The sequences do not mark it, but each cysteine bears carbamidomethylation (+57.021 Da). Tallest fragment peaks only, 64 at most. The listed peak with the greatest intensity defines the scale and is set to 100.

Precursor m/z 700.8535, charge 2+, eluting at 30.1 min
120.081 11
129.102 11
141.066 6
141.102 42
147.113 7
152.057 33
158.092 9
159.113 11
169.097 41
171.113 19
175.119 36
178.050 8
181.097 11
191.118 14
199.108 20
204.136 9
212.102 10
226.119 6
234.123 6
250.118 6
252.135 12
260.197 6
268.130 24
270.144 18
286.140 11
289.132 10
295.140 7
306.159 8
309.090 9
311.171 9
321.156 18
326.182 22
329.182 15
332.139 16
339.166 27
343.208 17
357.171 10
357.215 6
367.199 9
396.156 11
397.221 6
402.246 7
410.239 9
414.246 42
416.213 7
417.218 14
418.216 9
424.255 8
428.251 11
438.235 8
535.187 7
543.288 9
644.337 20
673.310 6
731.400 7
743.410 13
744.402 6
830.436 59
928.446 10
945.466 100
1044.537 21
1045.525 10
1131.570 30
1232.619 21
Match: APTSVN[Deamidated]SVTEAPAR [almost certain]
Mods: deamidation on N6
Precursor mass error: -1.3 ppm
Bonds covered: 11 of 13
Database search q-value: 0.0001
Source protein: Protein HflK (hflK, B4F268)
Residues: 367-380
Protein's organism: Proteus mirabilis
Observed mass: 1399.692 Da
Ions assigned: 141.10 [a2] | 158.09 [y1-NH3] | 169.10 [b2] | 171.11 [int(PT-CO)] | 175.12 [y1] | 181.10 [int(PT-H2O)] | 199.11 [int(PT)] | 252.14 [b3-H2O] | 268.13 [int(PTS-H2O)] | 270.14 [b3] | 286.14 [int(PTS)] | 326.18 [y3-NH3] | 329.18 [a4] | 339.17 [b4-H2O] | 343.21 [y3] | 357.17 [b4] | 397.22 [y4-NH3] | 414.25 [y4] | 438.24 [b5-H2O] | 543.29 [y5] | 644.34 [y6] | 743.41 [y7] | 830.44 [y8] | 928.45 [y9-NH3] | 945.47 [y9] | 1044.54 [y10] | 1131.57 [y11] | 1232.62 [y12]

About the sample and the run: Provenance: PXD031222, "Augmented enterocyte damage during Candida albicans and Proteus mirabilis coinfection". Organisms in this study: Candida albicans and Proteus mirabilis HI4320. Experimental condition: strain: HI4320; medium: KBM cell culture medium; treatment: none (unconditioned medium); time: 5 h. The protease used was trypsin. The instrument in this experiment was Q Exactive HF.